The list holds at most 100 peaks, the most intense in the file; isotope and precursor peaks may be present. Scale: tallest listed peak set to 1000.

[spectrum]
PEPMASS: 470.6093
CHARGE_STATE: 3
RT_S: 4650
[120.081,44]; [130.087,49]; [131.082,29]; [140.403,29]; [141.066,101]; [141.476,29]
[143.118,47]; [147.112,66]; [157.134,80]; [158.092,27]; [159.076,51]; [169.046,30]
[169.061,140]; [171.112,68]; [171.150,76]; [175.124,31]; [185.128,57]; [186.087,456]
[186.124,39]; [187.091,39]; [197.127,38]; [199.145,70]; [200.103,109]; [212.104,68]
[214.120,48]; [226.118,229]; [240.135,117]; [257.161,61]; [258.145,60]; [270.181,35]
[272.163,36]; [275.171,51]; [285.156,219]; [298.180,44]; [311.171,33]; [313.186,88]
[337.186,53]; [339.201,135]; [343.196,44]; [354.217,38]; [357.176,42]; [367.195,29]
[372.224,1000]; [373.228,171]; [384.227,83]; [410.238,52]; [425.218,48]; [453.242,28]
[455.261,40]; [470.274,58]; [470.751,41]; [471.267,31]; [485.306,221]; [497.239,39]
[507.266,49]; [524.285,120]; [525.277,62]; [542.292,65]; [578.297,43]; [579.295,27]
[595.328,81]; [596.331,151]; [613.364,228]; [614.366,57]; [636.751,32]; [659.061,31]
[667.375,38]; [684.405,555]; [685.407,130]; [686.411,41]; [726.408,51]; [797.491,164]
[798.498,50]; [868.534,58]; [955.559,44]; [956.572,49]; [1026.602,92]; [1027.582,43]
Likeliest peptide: ANVVASALAQIPQK (confidence 99%)
Mods: none | Calculated mass: 1408.8038 Da | Intensity explained: 85% | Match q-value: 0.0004 | Source protein: UDP-glucuronosyltransferase 2B1 (Ugt2b1, P09875) | Residues: 322-335 | Observed mass: 1408.806 Da
Identified fragments: 147.112 is y(1) +K | 275.171 is y(2) +Q | 372.224 is y(3) +P | 485.306 is y(4) +I | 613.364 is y(5) +Q | 684.405 is y(6) +A | 797.491 is y(7) +L | 868.534 is y(8) +A | 955.559 is y(9) +S | 1026.602 is y(10) +A | 186.087 is b(2) +AN | 285.156 is b(3) +V | 384.227 is b(4) +V | 455.261 is b(5) +A | 542.292 is b(6) +S | 726.408 is b(8) +AL | 130.087 is y(1)-NH3 | 258.145 is y(2)-NH3 | 354.217 is y(3)-H2O | 596.331 is y(5)-NH3 | 667.375 is y(6)-NH3 | 169.061 is b(2)-NH3 | 367.195 is b(4)-NH3 | 524.285 is b(6)-H2O | 525.277 is b(6)-NH3 | 595.328 is b(7)-H2O | 158.092 is a(2) | 257.161 is a(3) | 131.082 is int(AS-CO) | 141.066 is int(AS-H2O) | 143.118 is int(VA-CO) | 157.134 is int(AL-CO) | 159.076 is int(AS) | 171.112 is int(VA) | 171.150 is int(VV-CO) | 185.128 is int(AL) | 186.124 is int(NV-CO) | 199.145 is int(VV) | 200.103 is int(AQ) | 214.120 is int(NV) | 226.118 is int(PQ) | 270.181 is int(VVA) | 272.163 is int(SAL) | 313.186 is int(NVV) | 339.201 is int(QIP) | 343.196 is int(ASAL) | 410.238 is int(AQIP) | 187.091 is b(2) 13C | 373.228 is y(3) 13C | 614.366 is y(5) 13C | 685.407 is y(6) 13C | 686.411 is y(6) 13C2 | 798.498 is y(7) 13C

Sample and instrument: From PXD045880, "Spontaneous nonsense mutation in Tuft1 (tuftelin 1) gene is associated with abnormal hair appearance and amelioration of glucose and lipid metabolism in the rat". The origin of the sample is Rattus norvegicus. Experimental condition: strain: BXH6 recombinant inbred; material: liver; genotype: Tuft1 nonsense mutant. Proteins were proteolysed with trypsin. These are HCD spectra acquired on Orbitrap Exploris 480.